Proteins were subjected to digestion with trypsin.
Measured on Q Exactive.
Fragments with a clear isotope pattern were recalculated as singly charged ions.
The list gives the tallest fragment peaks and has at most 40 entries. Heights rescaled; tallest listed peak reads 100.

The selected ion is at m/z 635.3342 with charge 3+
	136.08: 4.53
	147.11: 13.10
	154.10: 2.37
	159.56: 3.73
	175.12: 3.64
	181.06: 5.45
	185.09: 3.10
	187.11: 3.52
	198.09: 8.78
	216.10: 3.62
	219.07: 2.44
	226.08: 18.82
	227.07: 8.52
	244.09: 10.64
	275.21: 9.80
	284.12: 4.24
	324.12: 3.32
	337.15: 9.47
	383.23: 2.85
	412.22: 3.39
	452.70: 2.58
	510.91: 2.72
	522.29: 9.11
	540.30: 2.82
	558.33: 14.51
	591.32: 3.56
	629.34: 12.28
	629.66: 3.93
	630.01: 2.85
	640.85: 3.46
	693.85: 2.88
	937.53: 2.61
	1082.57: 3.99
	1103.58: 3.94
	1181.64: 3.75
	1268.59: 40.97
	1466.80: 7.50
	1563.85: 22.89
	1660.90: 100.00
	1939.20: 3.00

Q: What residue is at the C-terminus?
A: K = lysine.

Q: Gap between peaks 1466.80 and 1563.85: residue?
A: Here the gap is 97.05, a match for proline (P) with its residue mass of 97.05.

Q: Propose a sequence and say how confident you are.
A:
- QDPPSVVVTSHQAPGEKK (prob. 0.99)

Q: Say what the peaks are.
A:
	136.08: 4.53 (?)
	147.11: 13.10 (y1)
	154.10: 2.37 (?)
	159.56: 3.73 (?)
	175.12: 3.64 (?)
	181.06: 5.45 (?)
	185.09: 3.10 (internal PS)
	187.11: 3.52 (internal SV)
	198.09: 8.78 (?)
	216.10: 3.62 (a2)
	219.07: 2.44 (?)
	226.08: 18.82 (b2-H2O)
	227.07: 8.52 (b2-NH3)
	244.09: 10.64 (b2)
	275.21: 9.80 (y2)
	284.12: 4.24 (internal PGE)
	324.12: 3.32 (b3-NH3)
	337.15: 9.47 (?)
	383.23: 2.85 (internal PSVV)
	412.22: 3.39 (internal PGEK)
	452.70: 2.58 (?)
	510.91: 2.72 (?)
	522.29: 9.11 (?)
	540.30: 2.82 (?)
	558.33: 14.51 (y5)
	591.32: 3.56 (y11^2)
	629.34: 12.28 (?)
	629.66: 3.93 (parent-NH3^3)
	630.01: 2.85 (?)
	640.85: 3.46 (y12^2)
	693.85: 2.88 (?)
	937.53: 2.61 (?)
	1082.57: 3.99 (y10)
	1103.58: 3.94 (?)
	1181.64: 3.75 (y11)
	1268.59: 40.97 (?)
	1466.80: 7.50 (y14)
	1563.85: 22.89 (y15)
	1660.90: 100.00 (y16)
	1939.20: 3.00 (?)

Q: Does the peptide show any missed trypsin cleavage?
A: 1: after K17.

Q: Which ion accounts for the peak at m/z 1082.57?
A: Peak m/z 1082.57 -> y10: the last 10 residues (TSHQAPGEKK), charge 1+.

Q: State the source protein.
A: Zinc-alpha-2-glycoprotein (AZGP1, P25311), residues 204 to 221.